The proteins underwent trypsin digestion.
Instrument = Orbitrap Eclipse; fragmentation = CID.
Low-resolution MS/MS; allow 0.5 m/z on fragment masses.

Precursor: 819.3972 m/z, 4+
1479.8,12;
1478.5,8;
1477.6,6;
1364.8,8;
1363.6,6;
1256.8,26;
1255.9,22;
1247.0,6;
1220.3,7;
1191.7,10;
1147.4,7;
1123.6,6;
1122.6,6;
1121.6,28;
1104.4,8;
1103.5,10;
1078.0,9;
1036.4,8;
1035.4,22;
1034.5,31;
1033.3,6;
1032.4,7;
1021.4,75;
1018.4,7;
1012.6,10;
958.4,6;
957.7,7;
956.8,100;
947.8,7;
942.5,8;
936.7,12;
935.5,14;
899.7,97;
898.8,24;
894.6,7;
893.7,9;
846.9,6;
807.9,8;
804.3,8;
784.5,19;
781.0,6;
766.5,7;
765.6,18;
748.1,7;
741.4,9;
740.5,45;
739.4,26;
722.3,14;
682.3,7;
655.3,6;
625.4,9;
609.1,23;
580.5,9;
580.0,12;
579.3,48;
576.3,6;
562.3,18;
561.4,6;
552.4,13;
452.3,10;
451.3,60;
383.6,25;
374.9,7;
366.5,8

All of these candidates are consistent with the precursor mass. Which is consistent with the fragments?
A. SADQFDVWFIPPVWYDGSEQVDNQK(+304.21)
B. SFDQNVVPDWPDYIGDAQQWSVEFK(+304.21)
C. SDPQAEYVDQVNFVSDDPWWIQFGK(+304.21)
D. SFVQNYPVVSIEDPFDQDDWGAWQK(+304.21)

Best fit: D

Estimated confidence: secure
Annotated peaks:
y1 451.3
y1 isotope 452.3
y2-NH3 562.3
b5 576.3
y2 579.3
y8^2 655.3
b12^2 682.3
b6-NH3 722.3
b6 739.4
y3 765.6
y3 isotope 766.5
y12^2 898.8
b8 935.5
y13^2 956.8
y14^2 1021.4
b9 1034.5
b9 isotope 1035.4
y15^2 1078.0
b10-H2O 1103.5
b10 1121.6
b10 isotope 1122.6
b20^2 1191.7
b22^2 1255.9
b12 1363.6